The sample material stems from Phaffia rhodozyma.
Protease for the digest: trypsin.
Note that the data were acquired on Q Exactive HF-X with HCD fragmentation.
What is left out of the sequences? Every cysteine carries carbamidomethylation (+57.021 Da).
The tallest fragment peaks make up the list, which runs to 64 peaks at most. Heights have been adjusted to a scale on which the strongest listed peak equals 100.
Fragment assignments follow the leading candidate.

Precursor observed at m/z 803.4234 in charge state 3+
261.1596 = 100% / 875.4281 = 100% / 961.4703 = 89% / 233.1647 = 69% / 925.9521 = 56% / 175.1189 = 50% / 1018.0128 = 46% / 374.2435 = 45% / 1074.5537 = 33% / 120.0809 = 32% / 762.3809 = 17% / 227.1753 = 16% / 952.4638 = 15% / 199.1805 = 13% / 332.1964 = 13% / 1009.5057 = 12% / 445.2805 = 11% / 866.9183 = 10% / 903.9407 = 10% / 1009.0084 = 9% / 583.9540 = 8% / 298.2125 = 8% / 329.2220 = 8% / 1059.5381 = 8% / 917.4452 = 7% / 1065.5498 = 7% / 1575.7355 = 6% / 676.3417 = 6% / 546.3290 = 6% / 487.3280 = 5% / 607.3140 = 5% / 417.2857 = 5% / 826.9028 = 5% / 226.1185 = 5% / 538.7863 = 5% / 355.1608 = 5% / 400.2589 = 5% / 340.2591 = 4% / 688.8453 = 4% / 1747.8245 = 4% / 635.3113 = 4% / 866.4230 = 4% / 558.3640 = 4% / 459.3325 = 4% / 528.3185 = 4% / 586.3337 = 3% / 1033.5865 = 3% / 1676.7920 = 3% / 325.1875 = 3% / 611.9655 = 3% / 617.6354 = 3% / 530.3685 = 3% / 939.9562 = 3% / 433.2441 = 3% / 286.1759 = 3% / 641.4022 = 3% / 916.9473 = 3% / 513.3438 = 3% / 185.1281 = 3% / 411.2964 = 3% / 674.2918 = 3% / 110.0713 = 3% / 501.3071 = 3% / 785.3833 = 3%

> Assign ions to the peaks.
110.0713 (immonium H); 120.0809 (immonium F); 175.1189 (y(1)); 185.1281 (internal-LA); 199.1805 (internal-LL-CO); 227.1753 (internal-LL); 233.1647 (a(2)); 261.1596 (b(2)); 286.1759 (internal-LAT); 298.2125 (internal-LLA); 340.2591 (internal-LLL); 374.2435 (b(3)); 411.2964 (internal-LLLA); 459.3325 (a(4)); 487.3280 (b(4)); 530.3685 (a(5)); 538.7863 (y(9)(2+)); 558.3640 (b(5)); 607.3140 (y(10)(2+)); 641.4022 (b(6)-H2O); 674.2918 (internal-PEFYH); 676.3417 (y(6)); 688.8453 (y(11)(2+)); 762.3809 (y(12)(2+)); 826.9028 (y(13)(2+)); 866.4230 (y(14)-H2O(2+)); 866.9183 (y(14)-NH3(2+)); 875.4281 (y(14)(2+)); 916.9473 (y(15)-H2O(2+)); 917.4452 (y(15)-NH3(2+)); 925.9521 (y(15)(2+)); 952.4638 (y(16)-H2O(2+)); 961.4703 (y(16)(2+)); 1009.0084 (y(17)-H2O(2+)); 1009.5057 (y(17)-NH3(2+)); 1018.0128 (y(17)(2+)); 1059.5381 (y(9)-NH3); 1065.5498 (y(18)-H2O(2+)); 1074.5537 (y(18)(2+))

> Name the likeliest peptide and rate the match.
FLLLATPEFYHPFRPAAFDR
Match confidence: high

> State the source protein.
Ribosomal protein S24/S35, mitochondrial, conserved domain (A0A0F7SPX7), residues 147 to 166.

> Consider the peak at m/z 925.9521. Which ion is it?
The signal at m/z 925.9521 is annotated y(15)(2+): the last 15 residues (TPEFYHPFRPAAFDR), charge 2+.